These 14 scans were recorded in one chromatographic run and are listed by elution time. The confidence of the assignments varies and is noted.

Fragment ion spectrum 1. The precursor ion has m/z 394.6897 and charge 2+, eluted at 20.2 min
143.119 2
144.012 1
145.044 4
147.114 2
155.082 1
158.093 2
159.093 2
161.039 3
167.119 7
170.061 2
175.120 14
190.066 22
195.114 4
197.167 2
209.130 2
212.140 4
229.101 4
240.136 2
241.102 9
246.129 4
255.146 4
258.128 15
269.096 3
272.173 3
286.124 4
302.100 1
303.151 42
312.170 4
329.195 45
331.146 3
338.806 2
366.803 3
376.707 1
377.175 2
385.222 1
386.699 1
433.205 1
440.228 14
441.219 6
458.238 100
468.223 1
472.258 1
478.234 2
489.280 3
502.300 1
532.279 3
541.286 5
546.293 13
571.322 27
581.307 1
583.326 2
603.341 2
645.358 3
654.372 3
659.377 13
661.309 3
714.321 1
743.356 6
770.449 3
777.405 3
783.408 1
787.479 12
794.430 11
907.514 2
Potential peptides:
1. C[+57.0215]GLADPR (tentative, 60%)
2. SWGEGPR (speculative, 20%)
The evidence is split between these peptides.
Ions assigned, taking the likeliest candidate: 158.09 [y1-NH3], 175.12 [y1], 190.07 [a2], 255.15 [y2-NH3], 272.17 [y2], 303.15 [a3], 331.15 [b3], 440.23 [y4-H2O], 458.24 [y4], 571.32 [y5]

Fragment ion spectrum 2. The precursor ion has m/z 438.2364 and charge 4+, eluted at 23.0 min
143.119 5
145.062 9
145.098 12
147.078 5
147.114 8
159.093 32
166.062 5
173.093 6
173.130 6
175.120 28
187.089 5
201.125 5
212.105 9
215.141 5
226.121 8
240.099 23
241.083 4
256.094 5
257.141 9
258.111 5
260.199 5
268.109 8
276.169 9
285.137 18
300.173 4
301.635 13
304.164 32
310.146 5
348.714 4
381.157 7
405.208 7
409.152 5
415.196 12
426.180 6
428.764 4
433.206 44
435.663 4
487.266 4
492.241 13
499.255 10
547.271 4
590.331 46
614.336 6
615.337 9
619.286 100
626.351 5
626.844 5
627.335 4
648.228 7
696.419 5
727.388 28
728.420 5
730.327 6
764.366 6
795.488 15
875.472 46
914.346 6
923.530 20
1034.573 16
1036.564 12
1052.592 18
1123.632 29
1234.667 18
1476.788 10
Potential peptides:
1. TATPQQAQEVHEK[+14.0157]LR (fair, 75%)
2. TATPQQAQEVHE[+14.0157]KLR (speculative, 15%)
The doubt is over which residue is modified.
Ions assigned, taking the likeliest candidate: 145.10 [a2], 173.09 [b2], 175.12 [y1], 348.71 [y5^2], 499.26 [b5], 626.35 [y10^2], 696.42 [y5], 795.49 [y6], 875.47 [prec^2], 1034.57 [y8-H2O], 1052.59 [y8], 1123.63 [y9], 1234.67 [y10-NH3]

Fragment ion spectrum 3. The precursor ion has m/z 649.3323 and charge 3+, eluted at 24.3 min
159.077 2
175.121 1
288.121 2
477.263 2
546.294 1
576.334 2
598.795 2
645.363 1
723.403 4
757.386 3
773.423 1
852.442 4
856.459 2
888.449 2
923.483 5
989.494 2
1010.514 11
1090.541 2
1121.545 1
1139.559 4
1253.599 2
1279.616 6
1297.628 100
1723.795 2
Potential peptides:
1. EGK[+14.0157]QVGSGVTTDQVQAEAK (speculative, 30%)
2. E[+14.0157]GKQVGSGVTTDQVQAEAK (speculative, 5%)
The doubt is over which residue is modified.
Ions assigned, taking the likeliest candidate: 159.08 [a2], 546.29 [y5], 645.36 [y6], 757.39 [b8], 773.42 [y7], 856.46 [b9], 888.45 [y8], 989.49 [y9], 1090.54 [y10]

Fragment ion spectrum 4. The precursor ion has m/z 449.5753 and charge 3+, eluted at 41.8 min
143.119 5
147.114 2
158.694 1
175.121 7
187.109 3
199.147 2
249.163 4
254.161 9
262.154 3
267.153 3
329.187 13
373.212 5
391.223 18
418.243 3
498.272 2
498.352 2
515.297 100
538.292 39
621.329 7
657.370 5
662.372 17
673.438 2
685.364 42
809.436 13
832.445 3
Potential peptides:
1. RPHFFFPK[+27.9949]SR (good, 90%)
Ions assigned: 175.12 [y1], 187.11 [b3-H2O^2], 254.16 [b2], 262.15 [y2], 373.21 [b3-H2O], 391.22 [b3], 418.24 [y3], 498.27 [y4-NH3], 515.30 [y4], 538.29 [b4], 657.37 [a5], 662.37 [y5], 685.36 [b5], 809.44 [y6], 832.45 [b6]

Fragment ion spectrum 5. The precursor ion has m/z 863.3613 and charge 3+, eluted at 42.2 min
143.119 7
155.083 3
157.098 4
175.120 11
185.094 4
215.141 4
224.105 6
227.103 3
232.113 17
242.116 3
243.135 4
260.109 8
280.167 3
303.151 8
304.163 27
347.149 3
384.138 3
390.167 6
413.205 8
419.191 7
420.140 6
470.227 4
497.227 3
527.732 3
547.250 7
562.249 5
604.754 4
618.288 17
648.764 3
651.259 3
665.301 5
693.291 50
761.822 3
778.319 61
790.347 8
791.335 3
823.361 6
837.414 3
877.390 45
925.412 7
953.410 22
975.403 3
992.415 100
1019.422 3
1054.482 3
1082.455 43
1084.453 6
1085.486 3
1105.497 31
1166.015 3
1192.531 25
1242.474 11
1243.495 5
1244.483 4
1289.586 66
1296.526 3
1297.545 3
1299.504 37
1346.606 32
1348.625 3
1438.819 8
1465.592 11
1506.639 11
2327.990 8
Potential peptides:
1. C[+57.0215]VC[+57.0215]K[+14.0157]MPYEC[+57.0215]GPSLDVC[+57.0215]AQDER (good, 90%)
Ions assigned: 155.08 [internal GP], 157.10 [internal PS-CO], 175.12 [y1], 185.09 [internal PS], 224.11 [internal GPS-H2O], 232.11 [a2], 242.12 [internal GPS], 260.11 [b2], 303.15 [internal C[+57.0215]K[+14.0157]], 304.16 [y2], 347.15 [b5^2], 390.17 [internal PYE], 413.21 [internal PSLD], 419.19 [y3], 420.14 [b3], 547.25 [y4], 562.25 [b4], 618.29 [y5], 693.29 [b5], 778.32 [y6], 790.35 [b6], 877.39 [y7], 925.41 [a7], 953.41 [b7], 992.42 [y8], 1082.46 [b8], 1105.50 [y9], 1192.53 [y10], 1242.47 [b9], 1289.59 [y11], 1299.50 [b10], 1346.61 [y12], 1465.59 [b12-H2O], 1506.64 [y13]

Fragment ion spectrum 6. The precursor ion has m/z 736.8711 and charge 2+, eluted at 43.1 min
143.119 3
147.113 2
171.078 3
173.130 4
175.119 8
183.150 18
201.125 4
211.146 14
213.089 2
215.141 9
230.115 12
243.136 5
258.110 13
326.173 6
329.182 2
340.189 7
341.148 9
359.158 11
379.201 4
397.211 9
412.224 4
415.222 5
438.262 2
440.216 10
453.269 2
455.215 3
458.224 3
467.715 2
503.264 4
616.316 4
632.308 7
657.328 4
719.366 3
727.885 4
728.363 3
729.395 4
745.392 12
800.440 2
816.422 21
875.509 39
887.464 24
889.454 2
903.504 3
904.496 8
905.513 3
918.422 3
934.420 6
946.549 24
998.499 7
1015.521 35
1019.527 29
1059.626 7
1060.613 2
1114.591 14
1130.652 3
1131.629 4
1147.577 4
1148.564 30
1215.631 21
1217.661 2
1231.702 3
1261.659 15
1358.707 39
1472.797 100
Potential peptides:
1. [+57.0215]-AETVQAALEEAQR (fair, 65%)
2. AE[+57.0215]TVQAALEEAQR (speculative, 5%)
The doubt is over which residue is modified.
Ions assigned, taking the likeliest candidate: 175.12 [y1], 230.12 [a2], 258.11 [b2], 329.18 [internal TVQ], 341.15 [b3-H2O], 359.16 [b3], 440.22 [b4-H2O], 458.22 [b4], 503.26 [y4], 632.31 [y5], 657.33 [b6], 728.36 [b7], 745.39 [y6], 816.42 [y7], 887.46 [y8], 998.50 [y9-NH3], 1015.52 [y9], 1114.59 [y10], 1215.63 [y11]

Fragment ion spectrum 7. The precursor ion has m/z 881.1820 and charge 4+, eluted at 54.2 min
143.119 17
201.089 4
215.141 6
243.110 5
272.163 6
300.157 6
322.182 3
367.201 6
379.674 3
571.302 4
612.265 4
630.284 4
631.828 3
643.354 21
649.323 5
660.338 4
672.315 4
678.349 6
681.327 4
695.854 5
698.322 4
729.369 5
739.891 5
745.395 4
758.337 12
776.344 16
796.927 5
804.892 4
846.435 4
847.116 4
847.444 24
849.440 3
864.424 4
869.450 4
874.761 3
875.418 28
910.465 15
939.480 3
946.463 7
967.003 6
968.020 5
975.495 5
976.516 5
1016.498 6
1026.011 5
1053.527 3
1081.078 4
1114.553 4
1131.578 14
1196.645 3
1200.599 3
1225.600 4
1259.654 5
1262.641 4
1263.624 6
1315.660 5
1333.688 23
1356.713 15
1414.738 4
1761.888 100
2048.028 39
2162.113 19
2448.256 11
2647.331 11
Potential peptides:
1. [+57.0215]-IESSSSQVAEGQTLDLNC[+57.0215]LVAGQAHAQVTWHK (tentative, 40%)
Ions assigned: 143.12 [a1], 272.16 [a2], 300.16 [b2], 571.30 [y4], 630.28 [b6-H2O], 631.83 [y11^2], 758.34 [b7-H2O], 776.34 [b7], 875.42 [b8], 910.47 [y16^2], 946.46 [b9], 967.00 [y17^2], 1081.08 [y19^2], 1131.58 [y20^2], 1262.64 [y11], 1315.66 [y12-H2O], 1333.69 [y12], 1414.74 [y13-H2O], 2048.03 [y18], 2647.33 [y24]

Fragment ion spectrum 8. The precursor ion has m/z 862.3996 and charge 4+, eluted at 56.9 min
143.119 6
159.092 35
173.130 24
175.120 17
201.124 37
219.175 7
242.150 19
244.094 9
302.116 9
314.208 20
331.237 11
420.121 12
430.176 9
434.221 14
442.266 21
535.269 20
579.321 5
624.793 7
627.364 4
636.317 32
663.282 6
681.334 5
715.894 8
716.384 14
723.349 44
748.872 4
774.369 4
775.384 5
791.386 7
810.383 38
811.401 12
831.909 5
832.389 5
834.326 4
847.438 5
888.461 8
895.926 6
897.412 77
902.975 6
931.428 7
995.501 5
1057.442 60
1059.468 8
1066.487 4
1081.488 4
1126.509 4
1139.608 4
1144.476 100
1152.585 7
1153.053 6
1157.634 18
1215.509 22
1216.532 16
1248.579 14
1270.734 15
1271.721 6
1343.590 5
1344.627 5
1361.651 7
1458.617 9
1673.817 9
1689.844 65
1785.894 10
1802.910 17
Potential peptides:
1. SLLQPNK[+14.0157]FGGTIC[+57.0215]SGDIWDQASC[+57.0215]SSSTTC[+57.0215]VR (fair, 80%)
Ions assigned: 159.09 [imm. W], 173.13 [a2], 175.12 [y1], 201.12 [b2], 242.15 [internal LQ], 244.09 [internal DQ], 302.12 [internal WD], 314.21 [b3], 420.12 [internal C[+57.0215]SGD], 430.18 [internal WDQ], 434.22 [y3], 442.27 [b4], 535.27 [y4], 579.32 [b11^2], 636.32 [y5], 663.28 [y12-H2O^2], 723.35 [y6], 810.38 [y7], 897.41 [y8], 1057.44 [y9], 1139.61 [b11-H2O], 1144.48 [y10], 1157.63 [b11], 1215.51 [y11], 1270.73 [b12], 1343.59 [y12], 1458.62 [y13], 1689.84 [b16], 1785.89 [b17-NH3], 1802.91 [b17]

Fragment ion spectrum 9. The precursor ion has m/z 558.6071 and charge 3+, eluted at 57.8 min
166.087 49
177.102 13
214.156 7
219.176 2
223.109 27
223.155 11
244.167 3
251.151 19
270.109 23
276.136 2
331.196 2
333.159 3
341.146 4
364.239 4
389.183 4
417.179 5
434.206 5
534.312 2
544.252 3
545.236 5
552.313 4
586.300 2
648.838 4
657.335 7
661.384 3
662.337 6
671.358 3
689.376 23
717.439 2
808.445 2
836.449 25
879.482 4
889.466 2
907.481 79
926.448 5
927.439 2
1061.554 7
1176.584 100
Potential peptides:
1. HLISTHFAPGDFQGF (firm, 99%)
Ions assigned: 166.09 [y1], 223.11 [y2], 223.16 [a2], 251.15 [b2], 270.11 [internal PGD], 276.14 [internal FQ], 333.16 [y3-H2O], 341.15 [internal APGD], 364.24 [b3], 417.18 [internal PGDF], 545.24 [internal PGDFQ], 552.31 [b5], 661.38 [a6], 662.34 [b12^2], 671.36 [b6-H2O], 689.38 [b6], 808.45 [a7], 836.45 [b7], 879.48 [a8], 889.47 [b8-H2O], 907.48 [b8], 1061.55 [b10], 1176.58 [b11]

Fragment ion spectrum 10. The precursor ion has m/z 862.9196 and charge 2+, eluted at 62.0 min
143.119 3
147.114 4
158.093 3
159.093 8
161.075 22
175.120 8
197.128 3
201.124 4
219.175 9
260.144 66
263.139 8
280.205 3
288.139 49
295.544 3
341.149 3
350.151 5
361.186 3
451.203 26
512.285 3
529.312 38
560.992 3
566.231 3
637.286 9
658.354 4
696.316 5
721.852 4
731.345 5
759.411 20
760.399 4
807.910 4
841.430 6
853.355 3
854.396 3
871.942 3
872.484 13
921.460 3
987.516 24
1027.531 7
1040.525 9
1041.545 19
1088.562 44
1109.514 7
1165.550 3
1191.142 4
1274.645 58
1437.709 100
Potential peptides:
1. [+57.0215]-MVYWTDITEPSIGR (tentative, 60%)
2. M[+57.0215]VYWTDITEPSIGR (speculative, 5%)
The doubt is over which residue is modified.
Ions assigned, taking the likeliest candidate: 158.09 [y1-NH3], 159.09 [imm. W], 161.08 [a1], 175.12 [y1], 201.12 [internal SI], 260.14 [a2], 263.14 [internal VY], 288.14 [b2], 350.15 [internal YW], 451.20 [b3], 512.29 [y5-NH3], 529.31 [y5], 566.23 [internal YWTD], 637.29 [b4], 658.35 [y6], 759.41 [y7], 853.36 [b6], 872.48 [y8], 987.52 [y9], 1088.56 [y10], 1274.65 [y11], 1437.71 [y12]

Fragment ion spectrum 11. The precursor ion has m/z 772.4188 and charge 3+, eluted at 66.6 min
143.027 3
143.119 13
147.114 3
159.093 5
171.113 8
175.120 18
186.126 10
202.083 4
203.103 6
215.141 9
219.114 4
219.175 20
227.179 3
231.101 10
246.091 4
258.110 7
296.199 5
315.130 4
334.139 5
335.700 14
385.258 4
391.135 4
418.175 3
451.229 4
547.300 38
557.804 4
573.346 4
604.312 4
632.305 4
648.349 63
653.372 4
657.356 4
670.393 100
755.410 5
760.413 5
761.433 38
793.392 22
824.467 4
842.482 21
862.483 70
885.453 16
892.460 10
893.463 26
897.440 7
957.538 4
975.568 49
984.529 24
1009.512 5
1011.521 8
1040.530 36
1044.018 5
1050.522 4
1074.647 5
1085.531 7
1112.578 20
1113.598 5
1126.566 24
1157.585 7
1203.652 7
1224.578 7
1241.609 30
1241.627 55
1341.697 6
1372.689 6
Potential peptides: none found

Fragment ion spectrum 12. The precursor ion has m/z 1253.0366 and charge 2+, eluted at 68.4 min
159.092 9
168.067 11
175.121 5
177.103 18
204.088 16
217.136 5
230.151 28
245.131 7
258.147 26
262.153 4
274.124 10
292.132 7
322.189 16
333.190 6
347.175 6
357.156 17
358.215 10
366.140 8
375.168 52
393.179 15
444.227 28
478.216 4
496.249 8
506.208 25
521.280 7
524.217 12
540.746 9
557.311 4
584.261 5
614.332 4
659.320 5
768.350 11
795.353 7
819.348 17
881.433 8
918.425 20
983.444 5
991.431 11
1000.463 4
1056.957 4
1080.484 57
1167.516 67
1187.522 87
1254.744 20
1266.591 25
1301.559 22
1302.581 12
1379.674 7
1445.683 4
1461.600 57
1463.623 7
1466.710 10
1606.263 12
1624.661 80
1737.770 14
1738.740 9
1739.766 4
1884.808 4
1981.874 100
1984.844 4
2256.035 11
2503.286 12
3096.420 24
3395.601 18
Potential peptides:
1. [+57.0215]-FSTMPFLYC[+57.0215]NPGDVC[+57.0215]YYASR (fair, 70%)
Ions assigned: 175.12 [y1], 177.10 [a1], 217.14 [internal PF-CO], 245.13 [internal PF], 262.15 [y2], 274.12 [b2-H2O], 292.13 [b2], 333.19 [y3], 358.22 [internal PFL], 375.17 [b3-H2O], 393.18 [b3], 496.25 [y4], 506.21 [b4-H2O], 521.28 [internal PFLY], 524.22 [b4], 584.26 [internal FLYC[+57.0215]], 659.32 [y5], 768.35 [b6], 795.35 [internal PFLYC[+57.0215]N], 819.35 [y6], 881.43 [b7], 918.43 [y7], 991.43 [y16^2], 1056.96 [y17^2], 1187.52 [y10], 1301.56 [y11], 1461.60 [y12], 1624.66 [y13], 1737.77 [y14], 1884.81 [y15], 1981.87 [y16]

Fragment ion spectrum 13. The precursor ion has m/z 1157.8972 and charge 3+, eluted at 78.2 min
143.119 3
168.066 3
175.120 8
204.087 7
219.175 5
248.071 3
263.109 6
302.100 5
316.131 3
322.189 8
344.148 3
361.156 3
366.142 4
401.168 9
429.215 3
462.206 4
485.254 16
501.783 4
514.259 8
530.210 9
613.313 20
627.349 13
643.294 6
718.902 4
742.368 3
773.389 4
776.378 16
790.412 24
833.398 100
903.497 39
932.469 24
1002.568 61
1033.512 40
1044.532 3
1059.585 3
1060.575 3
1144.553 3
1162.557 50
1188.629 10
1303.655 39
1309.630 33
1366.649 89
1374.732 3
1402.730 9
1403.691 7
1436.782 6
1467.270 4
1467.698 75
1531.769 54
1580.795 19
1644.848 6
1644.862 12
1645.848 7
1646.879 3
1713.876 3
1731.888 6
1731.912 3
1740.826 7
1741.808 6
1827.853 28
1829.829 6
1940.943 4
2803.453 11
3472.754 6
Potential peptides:
1. NEK[+14.0157]QLYLVGEDVEISC[+57.0215]LTGFETVGYQYFR (fair, 75%)
2. NE[+14.0157]KQLYLVGEDVEISC[+57.0215]LTGFETVGYQYFR (speculative, 15%)
The doubt is over which residue is modified.
Ions assigned, taking the likeliest candidate: 175.12 [y1], 248.07 [internal SC[+57.0215]], 302.10 [internal GED], 322.19 [y2], 344.15 [internal EDV], 361.16 [internal ISC[+57.0215]], 401.17 [internal VGED], 462.21 [internal SC[+57.0215]LT], 485.25 [y3], 501.78 [b8^2], 514.26 [b4], 613.31 [y4], 627.35 [b5], 773.39 [b6-NH3], 776.38 [y5], 790.41 [b6], 833.40 [y6], 903.50 [b7], 932.47 [y7], 1002.57 [b8], 1033.51 [y8], 1044.53 [b18-H2O^2], 1059.59 [b9], 1144.55 [y9-H2O], 1162.56 [y9], 1188.63 [b10], 1303.66 [b11], 1309.63 [y10], 1366.65 [y11], 1374.73 [a12], 1402.73 [b12], 1467.70 [y12], 1531.77 [b13], 1580.80 [y13], 1644.85 [b14], 1645.85 [b14 13C], 1713.88 [b15-H2O], 1731.89 [b15], 1740.83 [y14], 1827.85 [y15], 1940.94 [y16]

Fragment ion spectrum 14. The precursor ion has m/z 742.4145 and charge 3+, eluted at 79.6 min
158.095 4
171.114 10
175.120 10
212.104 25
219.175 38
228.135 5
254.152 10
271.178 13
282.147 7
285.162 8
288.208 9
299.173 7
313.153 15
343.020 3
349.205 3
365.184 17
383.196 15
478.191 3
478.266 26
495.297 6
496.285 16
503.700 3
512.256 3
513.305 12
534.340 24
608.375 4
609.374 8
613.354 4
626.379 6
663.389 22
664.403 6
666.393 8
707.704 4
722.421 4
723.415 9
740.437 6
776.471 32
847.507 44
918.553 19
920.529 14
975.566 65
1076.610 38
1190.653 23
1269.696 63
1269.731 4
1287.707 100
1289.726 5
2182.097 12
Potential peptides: unassigned

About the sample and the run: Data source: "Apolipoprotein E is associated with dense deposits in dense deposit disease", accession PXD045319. Organism: Homo sapiens. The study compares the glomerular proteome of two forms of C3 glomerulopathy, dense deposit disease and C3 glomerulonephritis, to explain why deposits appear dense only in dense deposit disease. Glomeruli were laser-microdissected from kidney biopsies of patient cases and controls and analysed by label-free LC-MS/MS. Conditions of this sample: material: laser-microdissected glomeruli (FFPE kidney biopsy); clinical group: dense deposit disease. Cleavage enzyme: trypsin.